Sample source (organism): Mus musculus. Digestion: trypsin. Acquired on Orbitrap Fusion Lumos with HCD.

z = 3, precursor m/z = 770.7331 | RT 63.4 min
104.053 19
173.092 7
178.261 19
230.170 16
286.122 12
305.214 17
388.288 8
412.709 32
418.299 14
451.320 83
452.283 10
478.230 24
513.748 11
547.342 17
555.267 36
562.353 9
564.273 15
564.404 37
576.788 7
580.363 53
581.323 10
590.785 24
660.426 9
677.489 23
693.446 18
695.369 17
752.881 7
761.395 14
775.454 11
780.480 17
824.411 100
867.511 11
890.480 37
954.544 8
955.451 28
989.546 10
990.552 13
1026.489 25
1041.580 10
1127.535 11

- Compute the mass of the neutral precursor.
  2309.177 Da = 3 × (m/z − 1.00728).

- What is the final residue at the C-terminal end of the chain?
  K (lysine).

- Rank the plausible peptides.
  (tmtpro)-FENEMATAASSSSLEK(tmtpro)
Reliability: 99%

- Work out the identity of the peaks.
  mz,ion
104.05,imm(M)
173.09,int(AT)
305.21,whole tag
451.32,y1
452.28,b1
562.35,y2-18
580.36,y2
581.32,b2
693.45,y3
695.37,b3
780.48,y4
824.41,b4
867.51,y5
954.54,y6
955.45,b5
1026.49,b6
1041.58,y7
1127.54,b7